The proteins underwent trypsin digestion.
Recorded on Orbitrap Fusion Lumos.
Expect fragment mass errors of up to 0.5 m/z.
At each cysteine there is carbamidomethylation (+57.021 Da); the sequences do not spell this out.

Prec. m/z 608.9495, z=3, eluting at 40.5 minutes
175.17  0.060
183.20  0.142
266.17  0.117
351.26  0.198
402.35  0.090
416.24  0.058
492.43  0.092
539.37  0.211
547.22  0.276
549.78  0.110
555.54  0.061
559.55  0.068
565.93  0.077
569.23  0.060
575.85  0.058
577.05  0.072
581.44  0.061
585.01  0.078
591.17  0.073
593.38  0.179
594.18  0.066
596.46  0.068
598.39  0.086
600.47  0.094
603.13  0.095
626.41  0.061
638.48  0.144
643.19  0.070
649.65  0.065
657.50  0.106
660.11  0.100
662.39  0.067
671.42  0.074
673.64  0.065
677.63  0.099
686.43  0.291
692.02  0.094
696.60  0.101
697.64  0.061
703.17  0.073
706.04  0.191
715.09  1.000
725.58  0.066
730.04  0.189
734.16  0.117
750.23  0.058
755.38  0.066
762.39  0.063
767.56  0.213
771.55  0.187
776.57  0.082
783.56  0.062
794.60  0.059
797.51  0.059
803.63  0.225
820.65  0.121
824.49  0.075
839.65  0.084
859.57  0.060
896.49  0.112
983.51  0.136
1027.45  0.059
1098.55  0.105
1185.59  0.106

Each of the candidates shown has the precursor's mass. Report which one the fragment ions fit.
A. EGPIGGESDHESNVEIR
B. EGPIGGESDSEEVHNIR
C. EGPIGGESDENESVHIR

B = EGPIGGESDSEEVHNIR. Looking at matched b and y ions, we get 12 for A, 16 for B and 11 for C.

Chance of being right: 99%
Peak labels:
ion	m/z
y13^2+	715.09
y12^2+	686.43
y15^3+	547.22
y6	767.56
y4	539.37
y13-H2O^2+	706.04
y14^2+	771.55
y10^2+	593.38
y5	638.48
y8	983.51
b3-H2O	266.17
y7	896.49
y9^2+	549.78
y10	1185.59
y9	1098.55
prec-H2O^3+	603.13
y8^2+	492.43
y3	402.35
y16-H2O^2+	839.65
y14-H2O^2+	762.39
y1	175.17